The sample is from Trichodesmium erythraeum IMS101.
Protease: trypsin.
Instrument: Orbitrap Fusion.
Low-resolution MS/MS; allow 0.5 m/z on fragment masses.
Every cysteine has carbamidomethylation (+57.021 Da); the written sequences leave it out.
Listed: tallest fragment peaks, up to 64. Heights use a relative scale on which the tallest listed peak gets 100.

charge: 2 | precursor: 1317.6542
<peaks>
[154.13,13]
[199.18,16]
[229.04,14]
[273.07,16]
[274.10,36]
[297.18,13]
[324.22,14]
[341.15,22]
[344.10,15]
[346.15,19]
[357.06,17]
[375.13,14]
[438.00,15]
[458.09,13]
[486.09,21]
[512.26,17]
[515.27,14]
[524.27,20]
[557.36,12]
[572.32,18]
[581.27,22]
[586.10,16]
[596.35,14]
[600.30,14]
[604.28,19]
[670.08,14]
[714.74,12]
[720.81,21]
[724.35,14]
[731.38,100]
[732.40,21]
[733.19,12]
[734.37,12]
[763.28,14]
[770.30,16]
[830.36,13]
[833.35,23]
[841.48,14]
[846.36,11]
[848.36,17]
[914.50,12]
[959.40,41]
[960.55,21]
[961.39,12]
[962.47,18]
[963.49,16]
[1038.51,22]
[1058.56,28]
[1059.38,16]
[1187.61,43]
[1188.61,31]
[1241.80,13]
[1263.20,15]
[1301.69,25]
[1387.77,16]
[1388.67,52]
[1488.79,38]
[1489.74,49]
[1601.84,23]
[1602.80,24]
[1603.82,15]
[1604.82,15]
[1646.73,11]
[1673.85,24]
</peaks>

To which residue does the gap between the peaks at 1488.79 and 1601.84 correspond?
Gap: 113.05 | Match: leucine or isoleucine (L/I) | Residue mass: 113.08

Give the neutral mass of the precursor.
2633.294 Da, calculated as (m/z − 1.00728) × 2.

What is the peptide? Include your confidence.
TESGEIDETALTSLEVIDSELINR
Reliability: very high

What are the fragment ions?
515.27  y4
731.38  y6
846.36  y7
959.40  y8
1058.56  y9
1187.61  y10
1387.77  y12
1488.79  y13
1601.84  y14
375.13  b4
962.47  b9
357.06  b4-H2O
486.09  b5-H2O
833.35  a8
960.55  y8 13C
1059.38  y9 13C
1188.61  y10 13C
1602.80  y14 13C

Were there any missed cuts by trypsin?
No.

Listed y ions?
y4, y6, y7, y8, y9, y10, y12, y13 and y14.

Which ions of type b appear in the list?
b4 and b9.

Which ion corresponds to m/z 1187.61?
m/z 1187.61 represents y10, namely the last 10 residues (EVIDSELINR), charge 1+.